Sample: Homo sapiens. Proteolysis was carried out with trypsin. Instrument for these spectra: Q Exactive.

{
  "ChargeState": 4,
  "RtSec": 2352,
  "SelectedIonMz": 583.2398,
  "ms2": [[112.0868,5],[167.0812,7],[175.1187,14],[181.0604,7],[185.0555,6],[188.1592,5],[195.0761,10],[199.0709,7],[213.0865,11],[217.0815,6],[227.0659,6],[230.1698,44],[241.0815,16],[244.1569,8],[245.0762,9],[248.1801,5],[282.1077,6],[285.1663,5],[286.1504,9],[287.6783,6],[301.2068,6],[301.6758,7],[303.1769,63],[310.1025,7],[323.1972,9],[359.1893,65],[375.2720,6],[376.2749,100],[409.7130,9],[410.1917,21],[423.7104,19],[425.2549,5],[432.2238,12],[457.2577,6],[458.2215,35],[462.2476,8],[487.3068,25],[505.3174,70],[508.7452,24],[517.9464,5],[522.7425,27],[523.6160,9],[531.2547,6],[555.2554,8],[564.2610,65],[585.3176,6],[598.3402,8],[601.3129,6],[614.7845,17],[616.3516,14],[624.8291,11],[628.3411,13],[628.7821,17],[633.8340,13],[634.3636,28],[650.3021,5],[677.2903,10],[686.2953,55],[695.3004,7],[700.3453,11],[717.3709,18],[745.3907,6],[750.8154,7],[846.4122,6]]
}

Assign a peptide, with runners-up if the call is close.
- [TMT6plex]-RSEDES[Phospho]ET[Phospho]EDEEEK[TMT6plex] [99%]

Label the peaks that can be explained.
112.0868,R-NH3 immonium
199.0709,internal SE-H2O
217.0815,internal SE
227.0659,internal ED-H2O
230.1698,tag ion
244.1569,y2-H2O++
245.0762,internal ED
301.6758,b3++
359.1893,b4++
376.2749,y1
423.7104,b5++
458.2215,b6-H3PO4++
487.3068,y2-H2O
505.3174,y2
522.7425,b7-H3PO4++
585.3176,b3-NH3
616.3516,y3-H2O
634.3636,y3
700.3453,b4-NH3
717.3709,b4
745.3907,y4-H2O
846.4122,b5

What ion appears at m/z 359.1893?
mz=359.1893; ion=b4++; description=the first 4 residues (RSED), charge 2+

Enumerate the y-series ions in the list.
y1, y2 and y3.